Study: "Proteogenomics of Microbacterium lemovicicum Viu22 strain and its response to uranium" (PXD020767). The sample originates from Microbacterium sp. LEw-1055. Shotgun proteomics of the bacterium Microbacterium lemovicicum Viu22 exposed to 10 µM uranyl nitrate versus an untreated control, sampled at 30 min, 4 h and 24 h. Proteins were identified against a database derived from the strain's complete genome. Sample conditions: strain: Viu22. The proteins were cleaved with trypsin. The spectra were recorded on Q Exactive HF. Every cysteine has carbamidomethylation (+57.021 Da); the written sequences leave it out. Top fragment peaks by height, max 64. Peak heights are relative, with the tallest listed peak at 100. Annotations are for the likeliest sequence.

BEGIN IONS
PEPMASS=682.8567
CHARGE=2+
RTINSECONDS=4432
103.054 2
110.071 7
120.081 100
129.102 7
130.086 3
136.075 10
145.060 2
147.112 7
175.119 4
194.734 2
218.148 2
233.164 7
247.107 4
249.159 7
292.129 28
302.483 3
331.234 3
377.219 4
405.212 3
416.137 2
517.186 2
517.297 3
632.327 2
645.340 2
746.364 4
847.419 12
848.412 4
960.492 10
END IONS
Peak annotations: 147.112 [y1 +K], 218.148 [y2 +A], 331.234 [y3 +L], 517.297 [y5 +AD], 632.327 [y6 +D], 746.364 [y7 +N], 847.419 [y8 +T], 960.492 [y9 +L], 145.060 [b2 +SG], 292.129 [b3 +F], 405.212 [b4 +I], 848.412 [b8], 129.102 [y1-H2O], 130.086 [y1-NH3], 377.219 [a4], 416.137 [int(NDAD)], 120.081 [Imm-F]
Proposed peptide: SGFILTNDADLAK
Estimated confidence: confident
Mods: none | Molecular formula: C60H97N15O21 | Calculated mass: 1363.6983 Da | Precursor mass error: +0.4 ppm | Order not fixed by the main ion series: S1-G2, A9-D10